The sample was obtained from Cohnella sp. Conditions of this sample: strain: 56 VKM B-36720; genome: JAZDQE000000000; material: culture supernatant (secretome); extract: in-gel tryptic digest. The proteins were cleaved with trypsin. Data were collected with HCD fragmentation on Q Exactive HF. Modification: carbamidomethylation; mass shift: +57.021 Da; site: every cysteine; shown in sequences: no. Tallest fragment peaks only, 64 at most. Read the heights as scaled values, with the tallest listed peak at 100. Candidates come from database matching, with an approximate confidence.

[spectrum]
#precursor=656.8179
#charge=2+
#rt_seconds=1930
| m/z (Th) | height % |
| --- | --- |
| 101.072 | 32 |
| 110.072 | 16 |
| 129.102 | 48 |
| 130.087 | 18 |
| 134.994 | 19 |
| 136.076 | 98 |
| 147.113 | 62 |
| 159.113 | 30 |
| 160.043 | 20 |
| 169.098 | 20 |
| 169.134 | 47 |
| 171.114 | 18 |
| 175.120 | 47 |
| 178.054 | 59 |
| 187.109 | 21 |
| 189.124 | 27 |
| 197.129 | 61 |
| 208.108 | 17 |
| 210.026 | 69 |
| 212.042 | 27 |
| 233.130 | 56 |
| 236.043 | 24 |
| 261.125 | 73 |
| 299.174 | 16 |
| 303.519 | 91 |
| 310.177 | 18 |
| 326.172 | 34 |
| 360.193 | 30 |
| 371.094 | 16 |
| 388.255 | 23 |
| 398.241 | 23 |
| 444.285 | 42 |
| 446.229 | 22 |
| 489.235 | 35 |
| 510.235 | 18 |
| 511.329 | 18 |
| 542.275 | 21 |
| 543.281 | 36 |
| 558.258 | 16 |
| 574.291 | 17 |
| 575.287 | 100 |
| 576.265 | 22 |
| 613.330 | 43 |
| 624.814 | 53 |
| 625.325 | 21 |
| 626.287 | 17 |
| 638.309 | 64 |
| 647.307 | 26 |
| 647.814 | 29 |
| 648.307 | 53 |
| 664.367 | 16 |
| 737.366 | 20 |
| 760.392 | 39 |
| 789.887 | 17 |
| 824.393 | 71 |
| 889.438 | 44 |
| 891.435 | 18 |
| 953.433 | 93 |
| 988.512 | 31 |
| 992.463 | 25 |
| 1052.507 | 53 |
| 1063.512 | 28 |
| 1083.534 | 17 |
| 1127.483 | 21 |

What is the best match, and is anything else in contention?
{"YPVESVQTM[+15.9949]SR": "near certain, 99%"}

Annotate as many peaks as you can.
101.072 [imm. Q]; 136.076 [imm. Y]; 175.120 [y1]; 233.130 [a2]; 261.125 [b2]; 326.172 [PVE internal]; 360.193 [b3]; 489.235 [b4]; 510.235 [y4]; 543.281 [y10-CH4SO^2]; 558.258 [b5-H2O]; 574.291 [y5-CH4SO]; 575.287 [y10^2]; 576.265 [b5]; 624.814 [p-CH4SO^2]; 647.814 [p-H2O^2]; 648.307 [p-NH3^2]; 737.366 [y6]; 760.392 [y7-CH4SO]; 824.393 [y7]; 889.438 [y8-CH4SO]; 953.433 [y8]; 988.512 [y9-CH4SO]; 1052.507 [y9]